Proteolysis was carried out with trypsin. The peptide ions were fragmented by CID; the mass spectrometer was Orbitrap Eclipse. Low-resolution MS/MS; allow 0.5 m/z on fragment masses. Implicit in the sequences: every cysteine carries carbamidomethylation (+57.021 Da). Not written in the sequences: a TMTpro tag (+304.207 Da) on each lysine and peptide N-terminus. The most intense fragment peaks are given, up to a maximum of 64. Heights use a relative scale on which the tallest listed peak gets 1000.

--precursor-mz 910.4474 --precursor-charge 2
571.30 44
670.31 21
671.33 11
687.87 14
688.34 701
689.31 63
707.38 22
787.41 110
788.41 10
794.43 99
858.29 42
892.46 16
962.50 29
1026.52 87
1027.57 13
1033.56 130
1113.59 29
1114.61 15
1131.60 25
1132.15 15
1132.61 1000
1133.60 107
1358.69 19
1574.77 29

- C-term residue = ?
  That is valine (V).

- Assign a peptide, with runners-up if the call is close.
  TDDASPAAVPESEQV
Probability correct: 99%

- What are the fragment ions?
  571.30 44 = n/a
670.31 21 = y6-H2O
671.33 11 = n/a
687.87 14 = n/a
688.34 701 = y6
689.31 63 = n/a
707.38 22 = b4
787.41 110 = y7
788.41 10 = y7 isotope
794.43 99 = b5
858.29 42 = n/a
892.46 16 = n/a
962.50 29 = b7
1026.52 87 = y10
1027.57 13 = y10 isotope
1033.56 130 = b8
1113.59 29 = y11
1114.61 15 = n/a
1131.60 25 = n/a
1132.15 15 = n/a
1132.61 1000 = b9
1133.60 107 = b9 isotope
1358.69 19 = b11
1574.77 29 = b13

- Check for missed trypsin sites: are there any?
  The peptide contains none.

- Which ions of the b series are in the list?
  b4, b5, b7, b8, b9, b11 and b13.

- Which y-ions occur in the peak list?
  y6, y7, y10 and y11.